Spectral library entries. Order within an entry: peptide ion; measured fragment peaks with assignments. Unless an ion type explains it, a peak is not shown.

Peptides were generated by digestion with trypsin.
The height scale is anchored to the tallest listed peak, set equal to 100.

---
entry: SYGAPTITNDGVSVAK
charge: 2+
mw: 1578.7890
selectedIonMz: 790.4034
MZ: [129.102, 130.086, 136.075, 147.112, 171.112, 181.097, 187.143, 199.108, 215.138, 218.149, 221.091, 223.107, 251.102, 294.180, 308.123, 312.190, 351.165, 379.161, 404.249, 560.338, 577.257, 601.323, 642.309, 657.361, 675.366, 873.432, 890.456, 1003.542, 1104.586, 1183.628, 1201.640, 1272.672, 1329.695]
h: [7, 3, 9, 8, 12, 13, 3, 16, 3, 14, 5, 45, 35, 7, 100, 5, 12, 15, 11, 34, 4, 27, 3, 3, 21, 3, 41, 18, 12, 4, 52, 4, 6]
label: ["y(1)-H2O", "y(1)-NH3", "Y immonium", "y(1)", "internal VA", "internal PT-H2O", "internal TI-CO", "internal PT", "internal TI", "y(2)", "internal YG", "a(2)", "b(2)", "internal PTI-H2O", "b(3)", "internal PTI", "a(4)", "b(4)", "y(4)", "y(6)", "b(6)", "y(12)++", "internal PTITND", "y(7)-H2O", "y(7)", "y(9)-NH3", "y(9)", "y(10)", "y(11)", "y(12)-H2O", "y(12)", "y(13)", "y(14)"]
Estimated confidence: 99%

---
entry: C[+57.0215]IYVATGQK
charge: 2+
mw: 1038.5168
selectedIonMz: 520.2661
MZ: [101.071, 129.102, 130.086, 133.043, 136.075, 147.113, 158.092, 173.092, 186.087, 235.144, 246.127, 257.160, 258.145, 263.139, 274.121, 275.172, 332.193, 334.176, 358.171, 415.229, 433.239, 437.184, 486.267, 504.277, 603.344, 748.397, 749.386, 766.408, 879.492]
h: [3, 7, 3, 10, 13, 5, 2, 5, 2, 5, 100, 2, 4, 2, 18, 4, 9, 3, 2, 2, 15, 6, 4, 24, 17, 2, 2, 52, 3]
label: ["Q immonium", "y(1)-H2O", "y(1)-NH3", "a(1)", "Y immonium", "y(1)", "internal GQ-CO", "internal AT", "internal GQ", "internal YV-CO", "a(2)", "y(2)-H2O", "y(2)-NH3", "internal YV", "b(2)", "y(2)", "y(3)", "internal YVA", "internal ATGQ", "y(4)-H2O", "y(4)", "b(3)", "y(5)-H2O", "y(5)", "y(6)", "y(7)-H2O", "y(7)-NH3", "y(7)", "y(8)"]
Estimated confidence: 99%

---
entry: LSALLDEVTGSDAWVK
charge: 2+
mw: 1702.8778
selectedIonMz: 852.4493
MZ: [102.055, 129.102, 130.086, 147.112, 157.133, 159.091, 173.128, 183.112, 185.128, 199.180, 201.123, 227.175, 229.118, 245.076, 246.180, 254.149, 258.123, 272.159, 342.201, 357.248, 358.160, 367.234, 385.243, 432.260, 503.297, 618.323, 705.355, 762.376, 863.424, 962.491, 1073.519, 1091.534, 1206.560, 1319.645, 1432.717]
h: [6, 25, 8, 23, 12, 12, 13, 34, 17, 16, 24, 16, 12, 9, 11, 100, 7, 65, 7, 32, 7, 20, 40, 19, 22, 8, 11, 39, 69, 37, 9, 31, 77, 44, 6]
label: ["E immonium", "y(1)-H2O", "y(1)-NH3", "y(1)", "internal AL-CO", "W immonium", "a(2)", "b(2)-H2O", "internal AL", "internal LL-CO", "b(2)", "internal LL", "internal LD", "internal DE", "y(2)", "b(3)-H2O", "internal AW", "b(3)", "internal LLD", "a(4)", "internal LDE", "b(4)-H2O", "b(4)", "y(3)", "y(4)", "y(5)", "y(6)", "y(7)", "y(8)", "y(9)", "y(10)-H2O", "y(10)", "y(11)", "y(12)", "y(13)"]
Estimated confidence: 99%